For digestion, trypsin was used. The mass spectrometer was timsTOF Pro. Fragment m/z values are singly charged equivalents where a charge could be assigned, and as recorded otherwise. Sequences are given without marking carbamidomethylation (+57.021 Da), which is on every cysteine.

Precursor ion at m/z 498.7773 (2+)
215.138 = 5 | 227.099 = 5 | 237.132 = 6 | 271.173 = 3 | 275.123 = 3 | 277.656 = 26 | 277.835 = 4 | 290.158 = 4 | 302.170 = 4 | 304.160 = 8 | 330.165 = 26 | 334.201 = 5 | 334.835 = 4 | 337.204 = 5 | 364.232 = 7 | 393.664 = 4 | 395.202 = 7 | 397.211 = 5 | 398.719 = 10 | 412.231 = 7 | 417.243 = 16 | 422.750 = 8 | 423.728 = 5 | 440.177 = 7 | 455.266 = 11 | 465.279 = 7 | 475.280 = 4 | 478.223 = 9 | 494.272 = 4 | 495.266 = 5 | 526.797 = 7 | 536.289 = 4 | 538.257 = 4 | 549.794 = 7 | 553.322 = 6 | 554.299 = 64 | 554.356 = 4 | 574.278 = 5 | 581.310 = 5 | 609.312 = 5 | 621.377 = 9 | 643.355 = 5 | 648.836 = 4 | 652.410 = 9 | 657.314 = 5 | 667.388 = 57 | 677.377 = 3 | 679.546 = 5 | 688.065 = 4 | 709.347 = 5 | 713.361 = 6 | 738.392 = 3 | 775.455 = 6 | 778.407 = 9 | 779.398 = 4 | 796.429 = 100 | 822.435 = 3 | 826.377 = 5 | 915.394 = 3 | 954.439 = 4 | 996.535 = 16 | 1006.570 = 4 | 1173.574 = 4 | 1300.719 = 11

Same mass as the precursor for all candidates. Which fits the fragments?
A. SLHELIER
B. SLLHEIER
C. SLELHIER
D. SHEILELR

Answer: C

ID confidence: 99%
Fragment matches:
  277.656 y4++
  302.170 a3
  304.160 y2
  330.165 b3
  334.201 y5++
  364.232 internal LHI
  398.719 y6++
  417.243 y3
  455.266 y7++
  536.289 y4-H2O
  554.299 y4
  667.388 y5
  779.398 y6-NH3
  796.429 y6
  822.435 b7